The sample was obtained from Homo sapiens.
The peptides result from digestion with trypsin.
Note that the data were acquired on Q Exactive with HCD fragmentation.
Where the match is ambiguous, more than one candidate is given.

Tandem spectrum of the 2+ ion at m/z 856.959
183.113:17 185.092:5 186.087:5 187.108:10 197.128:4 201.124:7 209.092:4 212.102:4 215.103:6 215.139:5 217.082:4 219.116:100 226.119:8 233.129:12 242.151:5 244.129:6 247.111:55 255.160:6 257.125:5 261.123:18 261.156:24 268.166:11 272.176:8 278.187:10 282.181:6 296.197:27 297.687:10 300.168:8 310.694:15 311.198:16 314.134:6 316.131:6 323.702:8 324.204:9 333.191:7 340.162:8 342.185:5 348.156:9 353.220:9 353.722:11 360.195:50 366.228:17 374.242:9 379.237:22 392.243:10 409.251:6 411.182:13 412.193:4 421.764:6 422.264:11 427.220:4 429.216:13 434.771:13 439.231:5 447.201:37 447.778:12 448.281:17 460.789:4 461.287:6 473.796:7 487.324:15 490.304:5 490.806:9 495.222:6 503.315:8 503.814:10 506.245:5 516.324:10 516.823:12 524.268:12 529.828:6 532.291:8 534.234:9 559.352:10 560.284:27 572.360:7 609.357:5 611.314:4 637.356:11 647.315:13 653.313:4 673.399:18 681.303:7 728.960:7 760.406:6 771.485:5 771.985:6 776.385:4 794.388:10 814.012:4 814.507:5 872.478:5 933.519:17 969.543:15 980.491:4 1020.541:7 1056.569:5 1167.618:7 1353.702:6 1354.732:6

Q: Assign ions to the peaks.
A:
261.156 y(2)
374.242 y(3)
487.324 y(4)
673.399 y(5)
933.519 y(7)
1020.541 y(8)
1167.618 y(9)
247.111 b(2)
360.195 b(3)
244.129 y(2)-NH3
183.113 b(2)-CH4SO
296.197 b(3)-CH4SO
342.185 b(3)-H2O
429.216 b(4)-H2O
219.116 a(2)
348.156 internal SPY
447.201 internal PYW
495.222 internal FSPY
534.234 internal SPYW
560.284 internal PYWL

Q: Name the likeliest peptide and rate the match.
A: M[+15.9949]VLSVFSPYWLINK, probability 99%

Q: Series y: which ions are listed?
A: y2, y3, y4, y5, y7, y8 and y9.

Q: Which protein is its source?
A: Intermembrane lipid transfer protein VPS13C (VPS13C, Q709C8), residues 2764 to 2777.